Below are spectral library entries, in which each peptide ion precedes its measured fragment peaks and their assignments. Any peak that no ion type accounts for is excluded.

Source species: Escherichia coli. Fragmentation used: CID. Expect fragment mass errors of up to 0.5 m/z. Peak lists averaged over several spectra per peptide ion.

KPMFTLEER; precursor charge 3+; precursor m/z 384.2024
208.20	5	b2-H2O+
226.30	2	b2+
273.90	19	y4++
304.20	19	y2+
350.90	57	b6-H2O++
415.20	10	y3-H2O+ or b7-H2O++
424.40	13	b7++
433.20	100	y3+
434.20	15	y3+ M+1
488.80	4	b8++
504.30	11	b4+
505.30	3	b4+ M+1
546.30	23	y4+
547.30	5	y4+ M+1
587.30	13	b5-H2O+
588.20	3	b5-H2O+ M+1
605.30	33	b5+
606.30	8	b5+ M+1
647.40	3	y5+
718.50	8	b6+
Probability: 99%

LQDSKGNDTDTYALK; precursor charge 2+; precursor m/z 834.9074
260.20	4	y2+
313.10	5	y3-H2O+
331.20	9	y3+
426.20	5	b4-H2O+
494.20	6	y4+
554.20	6	b5-H2O+
572.30	8	b5+
595.30	49	y5+
596.30	13	y5+ M+1
611.40	5	b6-H2O+
613.50	9	y11++
629.40	7	b6+
657.10	54	y12++
705.50	15	b13++ or y13-H2O++
710.30	7	y6+
714.50	57	y13++
794.30	5	y7-NH3+
811.30	49	y7+
812.40	18	y7+ M+1
858.30	14	b8+
926.40	12	y8+
927.40	6	y8+ M+1
1040.30	11	y9+
1041.30	9	y9+ M+1
1056.30	5	b10-H2O+
1057.40	6	b10-NH3+
1058.60	4	b10-NH3+ M+1
1074.40	36	b10+
1075.40	15	b10+ M+1
1097.40	100	y10+
1098.40	57	y10+ M+1
1175.50	5	b11+
1225.50	14	y11+
1226.60	7	y11+ M+1
1312.60	18	y12+
1313.60	11	y12+ M+1
1320.50	4	b12-H2O+
1409.60	15	b13+
1427.60	21	y13+
1428.60	11	y13+ M+1
1504.60	4	b14-H2O+
1522.70	15	b14+
1523.80	9	b14+ M+1
Probability: 99%